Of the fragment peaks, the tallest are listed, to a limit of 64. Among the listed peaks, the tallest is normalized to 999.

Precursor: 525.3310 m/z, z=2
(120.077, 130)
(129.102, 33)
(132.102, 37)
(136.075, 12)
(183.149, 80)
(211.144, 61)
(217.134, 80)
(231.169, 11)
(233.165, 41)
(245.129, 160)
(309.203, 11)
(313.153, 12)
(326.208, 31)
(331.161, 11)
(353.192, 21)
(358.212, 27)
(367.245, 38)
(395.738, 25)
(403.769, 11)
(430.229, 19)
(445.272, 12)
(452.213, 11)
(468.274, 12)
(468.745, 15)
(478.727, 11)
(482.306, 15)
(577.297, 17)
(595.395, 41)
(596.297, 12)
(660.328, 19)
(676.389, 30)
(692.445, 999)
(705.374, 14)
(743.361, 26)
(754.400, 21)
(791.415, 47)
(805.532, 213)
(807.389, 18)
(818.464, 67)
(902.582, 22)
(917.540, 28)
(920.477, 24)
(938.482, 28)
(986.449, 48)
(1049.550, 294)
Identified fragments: 132.10 [y1], 211.14 [y2-H2O], 217.13 [a2], 245.13 [b2], 326.21 [y3], 358.21 [b3], 367.25 [int LPR], 595.40 [y5], 692.45 [y6], 805.53 [y7], 902.58 [y8]
Match: FPLPRLPPI, 0.60; else FPLRPLPPI, 0.15; else other, 0.25
The peaks leave doubt about the order of one residue pair.
Neutral mass: 1048.647 Da

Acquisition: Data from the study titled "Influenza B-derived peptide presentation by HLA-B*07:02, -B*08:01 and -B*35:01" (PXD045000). Sample: Homo sapiens. Experimental condition: strain: C1R.B*07:02; material: B-lymphoblastoid cells; genotype: transfected with HLA-B*07:02; treatment: uninfected; extract: HLA class I peptides immunopurified with W6/32 antibody; fraction: pool 8. No protease was added before measurement. Instrument of acquisition: Q Exactive.